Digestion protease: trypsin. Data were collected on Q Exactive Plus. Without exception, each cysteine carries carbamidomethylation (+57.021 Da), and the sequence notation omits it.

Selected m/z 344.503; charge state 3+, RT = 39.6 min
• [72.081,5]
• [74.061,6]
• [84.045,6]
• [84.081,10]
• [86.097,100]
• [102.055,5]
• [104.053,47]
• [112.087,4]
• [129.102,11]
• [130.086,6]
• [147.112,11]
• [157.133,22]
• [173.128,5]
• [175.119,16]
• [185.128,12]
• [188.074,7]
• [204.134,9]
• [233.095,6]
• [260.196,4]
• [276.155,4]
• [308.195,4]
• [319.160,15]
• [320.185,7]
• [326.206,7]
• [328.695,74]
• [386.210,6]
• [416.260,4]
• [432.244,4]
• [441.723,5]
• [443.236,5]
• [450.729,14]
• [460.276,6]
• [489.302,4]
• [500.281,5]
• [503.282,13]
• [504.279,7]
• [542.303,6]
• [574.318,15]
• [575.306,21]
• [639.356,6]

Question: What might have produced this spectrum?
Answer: {"MEDPVRER": "very strong, 99%"}

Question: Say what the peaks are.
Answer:
| m/z | ion |
|---|---|
| 72.081 | V immonium |
| 84.045 | E-H2O immonium |
| 102.055 | E immonium |
| 104.053 | M immonium |
| 112.087 | R-NH3 immonium |
| 175.119 | y1 |
| 233.095 | a2 |
| 320.185 | y5-NH3++ |
| 328.695 | y5++ |
| 386.210 | y6++ |
| 441.723 | y7-H2O++ |
| 443.236 | y3-NH3 |
| 450.729 | y7++ |
| 542.303 | y4-NH3 |
| 639.356 | y5-NH3 |

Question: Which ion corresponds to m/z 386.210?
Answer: The ion y6++ gives the peak at m/z 386.210; it corresponds to the last 6 residues (DPVRER), charge 2+.